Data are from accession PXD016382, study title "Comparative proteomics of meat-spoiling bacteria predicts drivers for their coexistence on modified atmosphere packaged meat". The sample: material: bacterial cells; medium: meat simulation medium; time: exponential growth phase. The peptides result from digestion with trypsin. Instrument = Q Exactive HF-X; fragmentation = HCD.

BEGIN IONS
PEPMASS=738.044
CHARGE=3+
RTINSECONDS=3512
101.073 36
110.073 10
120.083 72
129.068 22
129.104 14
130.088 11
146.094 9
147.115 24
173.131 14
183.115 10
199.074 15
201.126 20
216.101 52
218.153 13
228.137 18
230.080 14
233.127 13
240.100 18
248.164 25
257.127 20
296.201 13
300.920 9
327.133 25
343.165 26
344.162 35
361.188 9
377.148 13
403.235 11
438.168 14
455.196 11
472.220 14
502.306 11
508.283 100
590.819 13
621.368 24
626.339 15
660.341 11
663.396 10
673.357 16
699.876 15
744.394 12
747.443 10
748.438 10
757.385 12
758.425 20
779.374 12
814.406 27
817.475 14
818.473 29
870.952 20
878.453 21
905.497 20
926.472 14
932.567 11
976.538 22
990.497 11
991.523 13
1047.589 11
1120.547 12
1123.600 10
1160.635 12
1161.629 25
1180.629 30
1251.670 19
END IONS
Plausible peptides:
- TNQQLNDFAGFAFHLPYTK 0.99
Mods: none | Calculated monoisotopic mass: 2211.0749 Da | Share of listed intensity explained: 68% | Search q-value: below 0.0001 | Neutral mass: 2211.110 Da | Stretches of unproven order: T1-N2, P16-Y17
Peak annotations: {"immonium Q": 101.073, "immonium H": 110.073, "immonium F": 120.083, "internal-AG": 129.068, "y1-H2O": 129.104, "y1-NH3": 130.088, "y1": 147.115, "b2-NH3": 199.074, "b2": 216.101, "internal-LN": 228.137, "internal-ND": 230.080, "y2": 248.164, "internal-QQ": 257.127, "b3-NH3": 327.133, "internal-LND": 343.165, "b3": 344.162, "internal-NDF": 377.148, "b4-NH3": 455.196, "b4": 472.220, "y4": 508.283, "y10(2+)": 590.819, "y5": 621.368, "y11(2+)": 626.339, "y12(2+)": 699.876, "y13(2+)": 757.385, "y6": 758.425, "y14(2+)": 814.406, "y15(2+)": 870.952, "y7": 905.497, "y16-NH3(2+)": 926.472, "y8": 976.538, "y17-NH3(2+)": 990.497, "y9": 1123.600, "y10": 1180.629, "y11": 1251.670}